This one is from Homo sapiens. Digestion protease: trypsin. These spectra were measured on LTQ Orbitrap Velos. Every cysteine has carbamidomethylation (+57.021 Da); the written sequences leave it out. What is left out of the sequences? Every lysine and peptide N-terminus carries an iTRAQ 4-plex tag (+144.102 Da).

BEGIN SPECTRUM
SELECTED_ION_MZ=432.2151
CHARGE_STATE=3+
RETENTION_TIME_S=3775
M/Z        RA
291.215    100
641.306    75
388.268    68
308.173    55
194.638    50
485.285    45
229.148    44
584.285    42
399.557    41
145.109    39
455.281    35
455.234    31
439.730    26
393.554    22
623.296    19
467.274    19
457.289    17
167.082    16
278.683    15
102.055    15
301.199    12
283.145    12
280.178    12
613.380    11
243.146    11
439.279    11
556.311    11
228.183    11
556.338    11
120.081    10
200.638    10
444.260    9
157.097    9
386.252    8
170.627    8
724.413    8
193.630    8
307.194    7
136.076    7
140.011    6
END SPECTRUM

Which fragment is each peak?
291.22 = y1+ +K | 388.27 = y2+ +P | 194.64 = y2++ | 308.17 = b1+ +Y | 584.29 = b3+ +FE | 641.31 = b4+ +G | 457.29 = y3-H3PO4+ | 229.15 = y3-H3PO4++ | 278.68 = y4-H3PO4++ | 613.38 = y5-H3PO4+ | 307.19 = y5-H3PO4++ | 623.30 = b4-H2O+ | 280.18 = a1+ | 399.56 = p-H3PO4+++ | 157.10 = internal GV | 102.06 = E immonium | 120.08 = F immonium | 136.08 = Y immonium | 145.11 = intact tag

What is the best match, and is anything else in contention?
YFEGVS(+79.97)PK
Estimated probability: 0.99
Not ruled out: n/a

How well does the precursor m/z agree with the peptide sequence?
The deviation from the calculated m/z of 432.2156 is -1.2 ppm.

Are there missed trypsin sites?
It has none.

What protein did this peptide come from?
DNA-dependent protein kinase catalytic subunit (PRKDC, P78527), residues 682 to 689.

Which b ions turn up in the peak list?
b1, b3 and b4.